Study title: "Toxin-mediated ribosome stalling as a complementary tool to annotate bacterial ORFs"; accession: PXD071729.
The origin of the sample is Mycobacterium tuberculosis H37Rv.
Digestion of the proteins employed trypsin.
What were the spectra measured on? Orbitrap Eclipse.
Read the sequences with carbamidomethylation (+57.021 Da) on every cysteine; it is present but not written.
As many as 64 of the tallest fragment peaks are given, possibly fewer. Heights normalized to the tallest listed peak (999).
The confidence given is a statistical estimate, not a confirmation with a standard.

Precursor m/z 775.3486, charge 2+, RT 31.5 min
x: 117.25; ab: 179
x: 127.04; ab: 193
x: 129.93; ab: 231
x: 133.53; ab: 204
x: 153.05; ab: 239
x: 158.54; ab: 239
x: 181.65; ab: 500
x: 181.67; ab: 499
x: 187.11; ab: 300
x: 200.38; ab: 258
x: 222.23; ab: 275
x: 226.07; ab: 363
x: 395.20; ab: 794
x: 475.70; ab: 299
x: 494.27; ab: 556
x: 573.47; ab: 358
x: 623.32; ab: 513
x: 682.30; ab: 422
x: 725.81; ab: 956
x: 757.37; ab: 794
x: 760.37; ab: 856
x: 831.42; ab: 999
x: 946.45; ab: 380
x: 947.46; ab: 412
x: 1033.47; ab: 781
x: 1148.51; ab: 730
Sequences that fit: {"VSNTDSDAHEVGYR": 0.99}
Calculated mass: 1548.6805 Da
Intensity explained: 62%
Bond coverage: 10 of 13
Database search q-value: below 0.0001
Protein match: Probable conserved Mce associated membrane protein (Rv0175, O07419)
Location: 178-191
Organism: Mycobacterium tuberculosis
Order not shown by the fragments: N3-T4, G12-R14
Annotated peaks:
  187.11 b2
  395.20 y3
  494.27 y4
  623.32 y5
  682.30 y12 2+
  725.81 y13 2+
  760.37 y6
  831.42 y7
  946.45 y8
  947.46 y8 M+1
  1033.47 y9
  1148.51 y10